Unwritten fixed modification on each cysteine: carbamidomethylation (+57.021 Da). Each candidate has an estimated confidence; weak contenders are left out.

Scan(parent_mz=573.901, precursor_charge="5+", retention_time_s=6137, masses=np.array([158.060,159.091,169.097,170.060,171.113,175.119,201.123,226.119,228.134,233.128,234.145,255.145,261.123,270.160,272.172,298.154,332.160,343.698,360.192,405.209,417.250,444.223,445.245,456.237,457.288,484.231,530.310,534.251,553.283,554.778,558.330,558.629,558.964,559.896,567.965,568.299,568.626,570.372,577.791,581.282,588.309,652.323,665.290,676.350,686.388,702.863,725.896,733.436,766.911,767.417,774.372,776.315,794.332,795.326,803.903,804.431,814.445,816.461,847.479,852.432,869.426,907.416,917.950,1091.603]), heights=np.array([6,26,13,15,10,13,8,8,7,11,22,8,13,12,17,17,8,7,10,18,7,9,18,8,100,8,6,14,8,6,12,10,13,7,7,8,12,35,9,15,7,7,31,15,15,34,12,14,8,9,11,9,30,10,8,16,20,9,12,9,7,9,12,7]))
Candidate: APGAFAHPTVTEVHPYVMLNYLGKPR
Est. probability: 0.90
Share of listed intensity explained: 32%
Bonds covered: 12 of 25
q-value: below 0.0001
From protein: Oligoendopeptidase F (pepF, Q5LTK1)
Precursor neutral mass: 2864.469 Da
Assignments: 457.288 [y4] | 570.372 [y5] | 272.172 [y2] | 581.282 [b12-H2O^2+] | 733.436 [y6] | 169.097 [b2] | 175.119 [y1] | 725.896 [y12^2+] | 847.479 [y7] | 360.192 [int PYV] | 444.223 [b5] | 255.145 [y2-NH3] | 226.119 [b3] | 1091.603 [y9] | 652.323 [b7]
Likely co-fragmented peptide: LPAYLQQLEMESNGK (3+), giving 405.209 [y4] | 445.245 [b4] | 534.251 [y5] | 558.330 [b5] | 665.290 [y6] | 686.388 [b6] | 794.332 [y7] | 814.445 [b7] | 907.416 [y8]

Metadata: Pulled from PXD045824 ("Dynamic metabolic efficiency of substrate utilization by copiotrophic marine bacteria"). Species in the dataset: Alteromonas macleodii and Ruegeria pomeroyi DSS-3. Recorded for this sample: strain: DSS-3; material: cells; medium: glucose + acetate. Protease: trypsin. Spectra from Orbitrap Fusion.